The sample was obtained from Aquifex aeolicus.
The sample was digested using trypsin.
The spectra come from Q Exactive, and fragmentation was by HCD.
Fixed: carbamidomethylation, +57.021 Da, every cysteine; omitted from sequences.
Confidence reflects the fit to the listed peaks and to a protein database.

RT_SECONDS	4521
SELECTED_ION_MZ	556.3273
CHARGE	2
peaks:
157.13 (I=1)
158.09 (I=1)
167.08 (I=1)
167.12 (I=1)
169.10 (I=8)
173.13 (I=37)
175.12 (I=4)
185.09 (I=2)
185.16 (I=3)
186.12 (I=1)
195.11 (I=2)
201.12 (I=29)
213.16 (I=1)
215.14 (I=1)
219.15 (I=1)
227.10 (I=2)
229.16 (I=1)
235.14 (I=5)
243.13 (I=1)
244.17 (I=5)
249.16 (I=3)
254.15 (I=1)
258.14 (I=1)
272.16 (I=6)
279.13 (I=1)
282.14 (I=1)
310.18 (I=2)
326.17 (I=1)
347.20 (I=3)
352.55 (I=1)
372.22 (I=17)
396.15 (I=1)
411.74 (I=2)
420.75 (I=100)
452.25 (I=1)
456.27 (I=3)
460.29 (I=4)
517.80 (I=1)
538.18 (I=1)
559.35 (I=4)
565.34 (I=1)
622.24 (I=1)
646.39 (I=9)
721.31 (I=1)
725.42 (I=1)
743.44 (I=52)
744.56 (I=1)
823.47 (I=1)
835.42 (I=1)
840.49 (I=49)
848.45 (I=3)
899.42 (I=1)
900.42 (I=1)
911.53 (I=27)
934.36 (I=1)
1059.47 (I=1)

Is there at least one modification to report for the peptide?
Modifications to report: none.

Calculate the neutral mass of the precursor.
1110.640 Da, calculated as (m/z − 1.00728) × 2.

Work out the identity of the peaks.
420.75: y8 2+
743.44: y7
840.49: y8
173.13: a2
201.12: b2
911.53: y9
372.22: y7 2+
646.39: y6
169.10: internal AP
272.16: b3
244.17: a3
559.35: y5
460.29: y4
175.12: y1
185.16: internal VI-CO
456.27: y9 2+
347.20: y3
195.11: internal PP
185.09: internal PS
411.74: y8-H2O 2+
167.12: internal PP-CO
282.14: internal PPS
213.16: internal VI
823.47: y8-NH3
254.15: b3-H2O
158.09: y1-NH3
167.08: internal PS-H2O

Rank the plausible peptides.
SIAPPSVIATR (99%)

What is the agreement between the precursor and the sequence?
Computed m/z 556.3271, giving +0.3 ppm error.

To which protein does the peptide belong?
citrate synthase (unknown stereospecificity) (gltA, O66541), residues 66 to 76.

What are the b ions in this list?
b2 and b3.

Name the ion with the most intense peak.
The peak at m/z 420.75 is the ion y8 2+, which here means the last 8 residues (PPSVIATR), charge 2+.